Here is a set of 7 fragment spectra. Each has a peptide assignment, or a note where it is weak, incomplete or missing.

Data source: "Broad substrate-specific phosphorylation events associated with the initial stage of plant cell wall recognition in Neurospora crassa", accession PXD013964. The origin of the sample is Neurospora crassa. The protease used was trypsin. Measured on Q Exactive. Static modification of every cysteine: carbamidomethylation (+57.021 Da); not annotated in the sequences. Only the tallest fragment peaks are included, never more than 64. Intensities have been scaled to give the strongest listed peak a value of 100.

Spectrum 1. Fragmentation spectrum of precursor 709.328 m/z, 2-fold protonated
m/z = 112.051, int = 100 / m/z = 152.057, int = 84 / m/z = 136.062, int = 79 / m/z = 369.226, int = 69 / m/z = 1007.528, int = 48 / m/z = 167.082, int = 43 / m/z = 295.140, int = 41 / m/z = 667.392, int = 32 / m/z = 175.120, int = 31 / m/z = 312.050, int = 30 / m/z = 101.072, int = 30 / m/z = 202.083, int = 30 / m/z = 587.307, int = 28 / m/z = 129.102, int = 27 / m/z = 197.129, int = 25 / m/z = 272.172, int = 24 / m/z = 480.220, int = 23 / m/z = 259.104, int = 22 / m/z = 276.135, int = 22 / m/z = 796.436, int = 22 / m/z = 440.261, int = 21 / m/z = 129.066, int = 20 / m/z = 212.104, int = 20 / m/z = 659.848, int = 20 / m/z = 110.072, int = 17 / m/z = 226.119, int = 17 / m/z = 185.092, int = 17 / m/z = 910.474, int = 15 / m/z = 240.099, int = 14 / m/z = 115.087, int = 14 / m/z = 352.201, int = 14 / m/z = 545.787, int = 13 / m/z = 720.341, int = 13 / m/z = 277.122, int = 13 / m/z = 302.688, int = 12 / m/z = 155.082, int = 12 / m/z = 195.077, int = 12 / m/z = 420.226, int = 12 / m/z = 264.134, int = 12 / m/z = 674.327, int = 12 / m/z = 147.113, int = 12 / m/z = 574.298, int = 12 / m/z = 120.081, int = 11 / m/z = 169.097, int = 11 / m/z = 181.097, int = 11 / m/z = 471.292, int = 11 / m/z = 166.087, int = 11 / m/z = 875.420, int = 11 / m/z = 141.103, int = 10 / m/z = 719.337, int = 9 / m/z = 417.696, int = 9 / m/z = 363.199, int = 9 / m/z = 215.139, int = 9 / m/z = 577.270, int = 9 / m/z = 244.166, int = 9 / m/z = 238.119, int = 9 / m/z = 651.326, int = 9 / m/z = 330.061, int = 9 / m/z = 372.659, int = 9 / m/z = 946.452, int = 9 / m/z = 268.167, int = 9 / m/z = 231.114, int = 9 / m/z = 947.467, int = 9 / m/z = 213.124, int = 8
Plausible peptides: {"GATT[Phospho]PNEGGLAPPR": "90%", "GAT[Phospho]TPNEGGLAPPR": "5%"}
Same sequence; the site is what is uncertain.
Molecular formula: C56H93N18O23P
Calculated monoisotopic mass: 1416.6399 Da
Explained intensity: 27%
Order not shown by the fragments: G1-A2, T3-T4, G8-L10
Assignments for the leading candidate: y1 = 175.120 | y2 = 272.172 | y3 = 369.226 | y4 = 440.261 | y7 = 667.392 | y8 = 796.436 | y9 = 910.474 | y10 = 1007.528 | b2 = 129.066 | y3-NH3 = 352.201 | y11-H3PO4++ = 545.787 | b3-H2O = 212.104 | a2 = 101.072

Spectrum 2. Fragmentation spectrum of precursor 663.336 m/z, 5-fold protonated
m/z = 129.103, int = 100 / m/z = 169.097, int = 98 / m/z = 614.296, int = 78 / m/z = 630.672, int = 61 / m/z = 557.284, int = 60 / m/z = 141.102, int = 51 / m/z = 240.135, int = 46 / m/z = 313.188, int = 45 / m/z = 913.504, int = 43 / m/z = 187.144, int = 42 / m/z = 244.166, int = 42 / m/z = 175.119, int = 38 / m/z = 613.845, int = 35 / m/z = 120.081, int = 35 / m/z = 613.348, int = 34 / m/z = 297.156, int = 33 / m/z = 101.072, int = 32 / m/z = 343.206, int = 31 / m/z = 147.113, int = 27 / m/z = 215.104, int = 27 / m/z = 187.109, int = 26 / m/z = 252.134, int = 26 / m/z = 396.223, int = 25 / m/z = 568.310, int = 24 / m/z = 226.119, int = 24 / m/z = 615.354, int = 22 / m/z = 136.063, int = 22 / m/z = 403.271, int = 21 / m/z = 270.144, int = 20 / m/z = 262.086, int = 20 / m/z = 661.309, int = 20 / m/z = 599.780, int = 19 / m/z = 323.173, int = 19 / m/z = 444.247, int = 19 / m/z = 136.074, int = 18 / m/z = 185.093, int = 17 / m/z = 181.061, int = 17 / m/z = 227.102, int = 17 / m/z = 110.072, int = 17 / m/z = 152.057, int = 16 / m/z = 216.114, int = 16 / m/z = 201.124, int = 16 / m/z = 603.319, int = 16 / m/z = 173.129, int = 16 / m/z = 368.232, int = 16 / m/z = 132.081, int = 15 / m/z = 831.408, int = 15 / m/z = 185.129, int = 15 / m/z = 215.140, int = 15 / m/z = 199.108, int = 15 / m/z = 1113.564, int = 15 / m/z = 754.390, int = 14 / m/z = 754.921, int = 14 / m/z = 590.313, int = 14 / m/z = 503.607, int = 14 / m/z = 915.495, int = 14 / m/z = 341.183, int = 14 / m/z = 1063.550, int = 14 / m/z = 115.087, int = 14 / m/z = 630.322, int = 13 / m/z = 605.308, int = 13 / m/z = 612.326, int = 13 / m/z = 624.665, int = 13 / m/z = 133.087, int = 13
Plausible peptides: none found

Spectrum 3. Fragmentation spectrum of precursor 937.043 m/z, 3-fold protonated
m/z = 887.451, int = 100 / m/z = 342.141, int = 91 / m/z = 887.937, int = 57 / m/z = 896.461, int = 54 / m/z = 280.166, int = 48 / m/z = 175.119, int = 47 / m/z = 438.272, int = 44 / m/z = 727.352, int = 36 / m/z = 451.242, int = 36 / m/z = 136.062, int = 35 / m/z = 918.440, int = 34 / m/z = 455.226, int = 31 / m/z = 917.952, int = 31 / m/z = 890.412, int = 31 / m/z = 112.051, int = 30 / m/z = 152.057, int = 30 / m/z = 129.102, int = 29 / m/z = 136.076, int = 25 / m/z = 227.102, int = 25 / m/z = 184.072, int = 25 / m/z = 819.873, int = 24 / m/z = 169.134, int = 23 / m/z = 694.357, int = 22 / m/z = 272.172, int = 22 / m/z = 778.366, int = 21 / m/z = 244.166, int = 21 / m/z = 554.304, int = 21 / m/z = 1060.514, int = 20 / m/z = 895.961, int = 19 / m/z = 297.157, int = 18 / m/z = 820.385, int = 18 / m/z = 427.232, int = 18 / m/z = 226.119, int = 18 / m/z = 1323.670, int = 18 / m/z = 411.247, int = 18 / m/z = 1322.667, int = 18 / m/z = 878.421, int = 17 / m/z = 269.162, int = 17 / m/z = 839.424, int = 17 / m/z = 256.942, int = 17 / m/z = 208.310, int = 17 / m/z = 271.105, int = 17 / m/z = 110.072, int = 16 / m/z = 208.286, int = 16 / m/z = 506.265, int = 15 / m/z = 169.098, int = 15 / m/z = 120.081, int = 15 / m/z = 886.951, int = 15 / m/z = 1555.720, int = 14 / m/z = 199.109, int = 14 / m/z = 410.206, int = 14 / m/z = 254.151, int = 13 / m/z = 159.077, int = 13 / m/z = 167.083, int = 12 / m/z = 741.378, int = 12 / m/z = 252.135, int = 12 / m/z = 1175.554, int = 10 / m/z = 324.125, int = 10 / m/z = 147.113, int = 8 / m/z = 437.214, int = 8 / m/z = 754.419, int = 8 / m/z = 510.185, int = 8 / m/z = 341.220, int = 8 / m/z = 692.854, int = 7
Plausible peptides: {"ASNS[Phospho]IPEPVT[Phospho]PVS[Phospho]DDGLYGSGDVHR": "80%", "anything else": "20%"}
Assignments: y1 = 175.119 | y3 = 411.247 | y7 = 727.352 | y8 = 890.412 | y10 = 1060.514 | y11 = 1175.554 | b2 = 159.077 | y15-H3PO4 = 1555.720 | b4-H3PO4 = 342.141 | b5-H3PO4 = 455.226 | b8-H3PO4 = 778.366 | H immonium = 110.072 | Y immonium = 136.076

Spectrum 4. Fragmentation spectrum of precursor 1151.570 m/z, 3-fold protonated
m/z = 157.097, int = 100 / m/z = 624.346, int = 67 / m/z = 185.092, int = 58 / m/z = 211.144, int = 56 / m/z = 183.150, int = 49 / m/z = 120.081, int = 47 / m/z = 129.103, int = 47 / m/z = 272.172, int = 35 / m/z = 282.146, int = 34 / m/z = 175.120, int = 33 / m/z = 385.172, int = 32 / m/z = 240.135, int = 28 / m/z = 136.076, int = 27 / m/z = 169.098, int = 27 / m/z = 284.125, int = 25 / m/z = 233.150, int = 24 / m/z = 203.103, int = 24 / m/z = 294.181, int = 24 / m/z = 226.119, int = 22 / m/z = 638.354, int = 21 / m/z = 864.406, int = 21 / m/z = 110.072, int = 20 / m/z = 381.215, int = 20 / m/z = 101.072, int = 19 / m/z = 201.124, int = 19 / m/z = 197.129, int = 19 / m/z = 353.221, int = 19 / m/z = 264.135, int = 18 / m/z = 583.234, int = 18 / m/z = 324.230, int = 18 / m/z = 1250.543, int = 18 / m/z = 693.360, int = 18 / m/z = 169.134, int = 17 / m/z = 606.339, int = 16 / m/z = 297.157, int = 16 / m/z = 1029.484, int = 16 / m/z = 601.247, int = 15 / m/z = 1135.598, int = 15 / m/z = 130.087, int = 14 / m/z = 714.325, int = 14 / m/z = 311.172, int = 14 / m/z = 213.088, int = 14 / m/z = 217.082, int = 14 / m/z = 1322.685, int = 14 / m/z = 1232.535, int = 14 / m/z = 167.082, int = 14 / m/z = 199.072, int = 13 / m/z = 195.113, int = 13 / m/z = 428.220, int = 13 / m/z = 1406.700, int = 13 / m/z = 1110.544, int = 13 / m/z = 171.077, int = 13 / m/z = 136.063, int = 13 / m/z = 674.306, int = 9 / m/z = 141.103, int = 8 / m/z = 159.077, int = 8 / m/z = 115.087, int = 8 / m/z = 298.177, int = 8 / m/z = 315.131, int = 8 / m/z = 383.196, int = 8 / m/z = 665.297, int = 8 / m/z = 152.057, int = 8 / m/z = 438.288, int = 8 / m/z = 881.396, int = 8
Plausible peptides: {"SPPVTGTAPLVLQTGVGYAHGPMSPMIS[Phospho]PPASPR as its M+2 isotope": "40%", "SPPVTGTAPLVLQTGVGYAHGPMS[Phospho]PMISPPASPR as its M+2 isotope": "15%", "anything else": "45%"}
Same sequence; the site is what is uncertain.
Assignments for the leading candidate: y1 = 175.120 | y2 = 272.172 | y6 = 624.346 | b2 = 185.092 | b3 = 282.146 | b4 = 381.215 | y6-H2O = 606.339 | y14-H3PO4 = 1406.700 | y22-H3PO4++ = 1110.544 | b2-H2O = 167.082 | b3-H2O = 264.135 | b8-H2O = 693.360 | a2 = 157.097 | a4 = 353.221 | int. PPV = 294.181 | int. PVT = 298.177 | Q immonium = 101.072 | H immonium = 110.072 | Y immonium = 136.076

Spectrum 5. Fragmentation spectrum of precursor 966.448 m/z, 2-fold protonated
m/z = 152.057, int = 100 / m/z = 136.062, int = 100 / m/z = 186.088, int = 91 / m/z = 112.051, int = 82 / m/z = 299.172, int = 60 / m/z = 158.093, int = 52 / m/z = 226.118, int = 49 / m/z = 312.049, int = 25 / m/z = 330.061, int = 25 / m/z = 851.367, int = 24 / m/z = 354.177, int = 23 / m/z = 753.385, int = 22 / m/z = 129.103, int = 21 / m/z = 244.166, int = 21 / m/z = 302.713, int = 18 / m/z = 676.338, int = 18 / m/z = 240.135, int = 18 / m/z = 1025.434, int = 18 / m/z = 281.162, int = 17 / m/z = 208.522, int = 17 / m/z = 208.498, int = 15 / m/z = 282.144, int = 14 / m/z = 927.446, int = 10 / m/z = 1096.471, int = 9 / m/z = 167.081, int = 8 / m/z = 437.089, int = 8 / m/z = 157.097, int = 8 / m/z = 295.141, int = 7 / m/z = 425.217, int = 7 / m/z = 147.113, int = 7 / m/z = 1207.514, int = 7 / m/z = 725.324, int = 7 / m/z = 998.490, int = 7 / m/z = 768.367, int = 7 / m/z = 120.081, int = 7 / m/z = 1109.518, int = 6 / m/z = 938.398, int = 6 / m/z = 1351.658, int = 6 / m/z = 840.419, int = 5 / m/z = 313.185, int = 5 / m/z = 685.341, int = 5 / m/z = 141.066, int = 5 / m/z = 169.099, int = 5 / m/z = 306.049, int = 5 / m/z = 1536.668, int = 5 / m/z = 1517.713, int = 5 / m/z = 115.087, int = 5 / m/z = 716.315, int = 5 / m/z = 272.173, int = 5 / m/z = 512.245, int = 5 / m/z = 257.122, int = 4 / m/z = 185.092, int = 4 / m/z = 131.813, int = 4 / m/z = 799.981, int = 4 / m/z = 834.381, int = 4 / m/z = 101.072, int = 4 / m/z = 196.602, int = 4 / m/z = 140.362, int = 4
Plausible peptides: {"NAIPSPQQASSPAGSQS[Phospho]PK": "90%", "NAIPSPQQASSPAGS[Phospho]QSPK": "10%"}
Same sequence; the site is what is uncertain.
Molecular formula: C77H127N24O32P
Calculated monoisotopic mass: 1930.8786 Da
Explained intensity: 52%
Order not shown by the fragments: N1-A2, P6-Q8, P12-S17
Assignments for the leading candidate: y1 = 147.113 | y2 = 244.166 | y8 = 851.367 | y9 = 938.398 | y10 = 1025.434 | y11 = 1096.471 | y14++ = 725.324 | y15 = 1536.668 | b2 = 186.088 | b3 = 299.172 | y1-H2O = 129.103 | y3-H3PO4 = 313.185 | y8-H3PO4 = 753.385 | y9-H3PO4 = 840.419 | y10-H3PO4 = 927.446 | y11-H3PO4 = 998.490 | y14-H3PO4 = 1351.658 | y14-H3PO4++ = 676.338 | y14-H2O++ = 716.315 | b3-H2O = 281.162 | b3-NH3 = 282.144 | a2 = 158.093 | int. PS-CO = 157.097 | int. PS-H2O = 167.081 | int. PA = 169.099 | int. PS = 185.092 | int. PQ = 226.118 | int. PQQ = 354.177 | int. PQQA = 425.217 | int. PQQAS = 512.245 | Q immonium = 101.072

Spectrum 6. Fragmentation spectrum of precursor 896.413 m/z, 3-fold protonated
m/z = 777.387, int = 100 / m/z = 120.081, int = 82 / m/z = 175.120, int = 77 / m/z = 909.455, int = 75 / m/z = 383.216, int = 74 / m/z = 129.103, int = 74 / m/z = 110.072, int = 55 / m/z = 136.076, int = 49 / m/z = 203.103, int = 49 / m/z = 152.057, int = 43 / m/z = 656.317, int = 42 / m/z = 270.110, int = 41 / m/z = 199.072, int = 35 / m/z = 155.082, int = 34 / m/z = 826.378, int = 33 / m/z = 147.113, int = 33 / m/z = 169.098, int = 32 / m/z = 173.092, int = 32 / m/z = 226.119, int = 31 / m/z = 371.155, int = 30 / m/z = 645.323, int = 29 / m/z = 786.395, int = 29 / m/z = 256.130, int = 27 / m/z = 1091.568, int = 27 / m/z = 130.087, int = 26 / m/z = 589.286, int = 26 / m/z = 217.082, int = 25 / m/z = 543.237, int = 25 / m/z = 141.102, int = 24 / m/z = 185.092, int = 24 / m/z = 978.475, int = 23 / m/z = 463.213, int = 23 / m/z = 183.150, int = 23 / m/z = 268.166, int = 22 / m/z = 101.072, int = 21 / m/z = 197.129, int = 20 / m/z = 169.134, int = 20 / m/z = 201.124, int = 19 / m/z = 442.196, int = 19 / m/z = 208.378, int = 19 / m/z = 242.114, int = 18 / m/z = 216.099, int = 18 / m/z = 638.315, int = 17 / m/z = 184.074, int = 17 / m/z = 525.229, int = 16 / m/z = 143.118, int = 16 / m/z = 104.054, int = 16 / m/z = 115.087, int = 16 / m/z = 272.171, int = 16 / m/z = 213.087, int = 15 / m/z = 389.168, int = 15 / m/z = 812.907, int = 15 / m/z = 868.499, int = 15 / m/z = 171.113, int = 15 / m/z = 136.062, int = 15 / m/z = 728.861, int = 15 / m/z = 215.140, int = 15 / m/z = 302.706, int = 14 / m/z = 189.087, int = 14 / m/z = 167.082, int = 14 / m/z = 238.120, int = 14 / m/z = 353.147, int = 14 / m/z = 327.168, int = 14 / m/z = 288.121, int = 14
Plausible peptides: {"DTATATLASMAPPMHIS[Phospho]PGVSADAHR as its M+2 isotope": "90%"}
Molecular formula: C109H178N33O40PS2
Calculated monoisotopic mass: 2684.2088 Da
Explained intensity: 51%
Order not shown by the fragments: D1-T2, A5-A11, P12-S17, P18-V20, S21-D23, A24-H25
Assignments: y1 = 175.120 | y3 = 383.216 | y6 = 656.317 | y9 = 909.455 | y15++ = 826.378 | b2 = 217.082 | b3 = 288.121 | b4 = 389.168 | y10-H3PO4 = 978.475 | y11-H3PO4 = 1091.568 | y14-H3PO4++ = 728.861 | y15-H3PO4++ = 777.387 | y16-H3PO4++ = 812.907 | b2-H2O = 199.072 | b3-H2O = 270.110 | b4-H2O = 371.155 | b5-H2O = 442.196 | b6-H2O = 543.237 | a2 = 189.087 | int. AP-CO = 141.102 | int. PG = 155.082 | int. AP = 169.098 | int. TA = 173.092 | int. TL-H2O = 197.129 | int. TL = 215.140 | int. PPMH = 463.213 | M immonium = 104.054 | H immonium = 110.072

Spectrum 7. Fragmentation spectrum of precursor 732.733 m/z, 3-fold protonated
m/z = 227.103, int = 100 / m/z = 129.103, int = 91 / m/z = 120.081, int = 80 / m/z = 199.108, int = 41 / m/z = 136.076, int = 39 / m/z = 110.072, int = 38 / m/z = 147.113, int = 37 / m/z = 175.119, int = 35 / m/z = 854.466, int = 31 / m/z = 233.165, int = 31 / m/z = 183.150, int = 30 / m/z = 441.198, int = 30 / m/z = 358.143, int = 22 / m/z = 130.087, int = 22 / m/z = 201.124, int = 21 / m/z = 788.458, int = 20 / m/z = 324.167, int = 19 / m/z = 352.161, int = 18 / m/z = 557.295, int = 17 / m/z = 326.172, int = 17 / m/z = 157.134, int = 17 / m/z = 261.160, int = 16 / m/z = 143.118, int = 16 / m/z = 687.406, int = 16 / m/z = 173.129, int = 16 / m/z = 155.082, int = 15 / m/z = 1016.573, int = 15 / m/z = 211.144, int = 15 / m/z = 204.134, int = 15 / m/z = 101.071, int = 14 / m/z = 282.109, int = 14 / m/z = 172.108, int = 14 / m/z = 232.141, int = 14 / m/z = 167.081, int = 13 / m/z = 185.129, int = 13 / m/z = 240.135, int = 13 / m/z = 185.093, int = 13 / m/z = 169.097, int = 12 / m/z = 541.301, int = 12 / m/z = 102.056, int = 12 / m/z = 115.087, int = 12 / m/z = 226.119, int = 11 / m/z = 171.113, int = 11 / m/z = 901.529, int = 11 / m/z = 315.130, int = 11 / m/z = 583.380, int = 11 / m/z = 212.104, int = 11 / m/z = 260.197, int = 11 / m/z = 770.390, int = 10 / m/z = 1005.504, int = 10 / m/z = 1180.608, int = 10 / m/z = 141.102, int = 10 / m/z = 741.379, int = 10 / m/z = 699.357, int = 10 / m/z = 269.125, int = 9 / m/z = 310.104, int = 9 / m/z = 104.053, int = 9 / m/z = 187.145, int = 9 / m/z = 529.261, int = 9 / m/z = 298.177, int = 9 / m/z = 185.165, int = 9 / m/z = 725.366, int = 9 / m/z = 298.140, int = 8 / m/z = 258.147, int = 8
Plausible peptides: {"ALEKDPSIPEVDLTGEQLLK as its M+1 isotope": "99%"}
Molecular formula: C97H163N23O34
Calculated monoisotopic mass: 2194.1733 Da
Explained intensity: 27%
Order not shown by the fragments: A1-L2, E3-D5, P6-S7, P9-V11, G15-Q17
Assignments: y1 = 147.113 | y2 = 260.197 | y3++ = 187.145 | y6 = 687.406 | y7 = 788.458 | y8 = 901.529 | y9 = 1016.573 | b2 = 185.129 | b5 = 557.295 | b7 = 741.379 | b8 = 854.466 | y1-H2O = 129.103 | y1-NH3 = 130.087 | a2 = 157.134 | Q immonium = 101.071 | E immonium = 102.056